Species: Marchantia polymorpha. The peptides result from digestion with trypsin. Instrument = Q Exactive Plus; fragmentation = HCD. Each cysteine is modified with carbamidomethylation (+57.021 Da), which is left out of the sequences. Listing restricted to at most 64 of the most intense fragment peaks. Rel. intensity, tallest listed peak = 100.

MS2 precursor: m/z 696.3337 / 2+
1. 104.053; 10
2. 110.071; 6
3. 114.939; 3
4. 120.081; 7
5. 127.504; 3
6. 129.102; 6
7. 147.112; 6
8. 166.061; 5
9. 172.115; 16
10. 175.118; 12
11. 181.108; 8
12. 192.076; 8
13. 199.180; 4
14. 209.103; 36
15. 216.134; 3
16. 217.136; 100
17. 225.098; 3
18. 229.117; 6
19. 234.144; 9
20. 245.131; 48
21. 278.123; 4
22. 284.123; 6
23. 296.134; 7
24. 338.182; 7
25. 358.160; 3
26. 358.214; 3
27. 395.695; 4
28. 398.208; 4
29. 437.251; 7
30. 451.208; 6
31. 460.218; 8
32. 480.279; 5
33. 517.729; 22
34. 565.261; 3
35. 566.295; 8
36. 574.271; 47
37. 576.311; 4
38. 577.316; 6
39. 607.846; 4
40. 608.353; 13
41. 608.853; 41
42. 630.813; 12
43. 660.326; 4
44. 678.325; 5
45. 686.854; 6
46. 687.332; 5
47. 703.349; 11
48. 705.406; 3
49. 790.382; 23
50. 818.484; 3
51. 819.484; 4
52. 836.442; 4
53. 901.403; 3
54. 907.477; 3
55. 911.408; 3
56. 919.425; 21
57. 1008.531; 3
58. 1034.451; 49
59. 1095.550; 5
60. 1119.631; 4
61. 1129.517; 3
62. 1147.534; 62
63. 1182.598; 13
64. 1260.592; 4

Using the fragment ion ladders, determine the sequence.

Since the precursor at m/z 696.3337 has charge 2+, its neutral mass is 1390.653 Da.

y ions read from the C-terminal end; the starting point is water plus a proton (19.018):
y1 175.118: +156.100 = R
y2 338.182: +163.064 = Y
y3 437.251: +99.069 = V
y4 566.295: +129.044 = E
y5 703.349: +137.054 = H
y6 790.382: +87.033 = S
y7 919.425: +129.043 = E
y8 1034.451: +115.026 = D
y9 1147.534: +113.083 = L/I
Taking the last y ion from MH+ leaves 244.13 = a gap that could be F + P, or L/I + M

b ions in order from the N-terminus, measured from a proton (1.007):
b2 245.131: +244.124 = a gap that could be F + P, or L/I + M
b3 358.214: +113.083 = L/I

So far the sequence reads <gap 244.124>LDESHEVYR, with masses in place of the unread parts. Mass does not tell L from I, so L stands for either.

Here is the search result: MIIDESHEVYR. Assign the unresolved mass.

244.124: MI, 244.125 by calculation
Whole peptide: calculated 1390.655 Da, measured 1390.653.

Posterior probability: 99%
Fragment matches: imm(M) 104.053 | imm(H) 110.071 | y1 175.118 | a2 217.136 | SH internal 225.098 | ID internal 229.117 | b2 245.131 | y2 338.182 | IDE internal 358.160 | b3 358.214 | y6^2+ 395.695 | y3 437.251 | y7-H2O^2+ 451.208 | y7^2+ 460.218 | y8^2+ 517.729 | y9-H2O^2+ 565.261 | y4 566.295 | y9^2+ 574.271 | y10^2+ 630.813 | precursor-H2O^2+ 687.332 | y5 703.349 | y6 790.382 | y7 919.425 | y8 1034.451 | y9-H2O 1129.517 | y9 1147.534
Likely co-fragmented peptide: AHSSTAGIADFVSK/2 at m/z 695.85, with y1 147.112 | b2 209.103 | y2 234.144 | b3 296.134 | y4 480.279 | y10 1008.531 | y12 1182.598